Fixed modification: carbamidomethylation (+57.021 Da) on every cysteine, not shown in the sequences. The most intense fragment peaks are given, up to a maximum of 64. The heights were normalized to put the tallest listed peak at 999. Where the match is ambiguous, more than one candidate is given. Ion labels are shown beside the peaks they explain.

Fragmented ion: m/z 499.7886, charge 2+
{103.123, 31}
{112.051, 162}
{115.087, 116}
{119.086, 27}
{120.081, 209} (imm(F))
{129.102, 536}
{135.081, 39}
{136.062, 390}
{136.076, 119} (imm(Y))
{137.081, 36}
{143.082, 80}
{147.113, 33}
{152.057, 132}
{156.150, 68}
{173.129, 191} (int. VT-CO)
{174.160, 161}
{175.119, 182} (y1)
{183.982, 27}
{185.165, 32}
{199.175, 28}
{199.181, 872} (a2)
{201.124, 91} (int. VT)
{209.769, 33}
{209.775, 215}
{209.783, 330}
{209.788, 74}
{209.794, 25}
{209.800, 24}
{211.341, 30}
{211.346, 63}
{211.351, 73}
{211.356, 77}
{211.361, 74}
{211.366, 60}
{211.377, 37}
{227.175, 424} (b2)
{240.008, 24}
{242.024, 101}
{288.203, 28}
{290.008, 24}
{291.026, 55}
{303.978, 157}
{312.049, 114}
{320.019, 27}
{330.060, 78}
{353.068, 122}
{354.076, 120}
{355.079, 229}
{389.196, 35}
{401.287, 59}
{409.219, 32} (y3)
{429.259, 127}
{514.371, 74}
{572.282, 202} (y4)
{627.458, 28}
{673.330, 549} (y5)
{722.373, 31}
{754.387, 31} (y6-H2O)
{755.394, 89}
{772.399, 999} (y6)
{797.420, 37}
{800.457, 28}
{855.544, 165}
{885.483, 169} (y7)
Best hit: ILVTYSFR
Reliability: firm, 99%
Modified residues: none | Molecular formula: C48H75N11O12 | Precursor error: +3.0 ppm | Cleavages seen: 6 of 7 | Species: Mus musculus | Measured neutral mass: 997.563 Da | Order not shown by the fragments: S6-F7
Probably mixed in: AAGGNLLILR/2 at m/z 499.31, with 143.082 b2, 288.203 y2, 401.287 y3, 514.371 y4, 627.458 y5, 855.544 y8

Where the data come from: Sample from Mus musculus. Sample details: material: brain hemisphere dissociated cells; genotype: wild type (R6/2 littermate); treatment: not cross-linked; extract: oligo(dT) pull-down of RNA-bound peptides; method: Q Exactive HF, C18 nanoLC, DDA. The protease here was trypsin. Note that fragmentation was by HCD.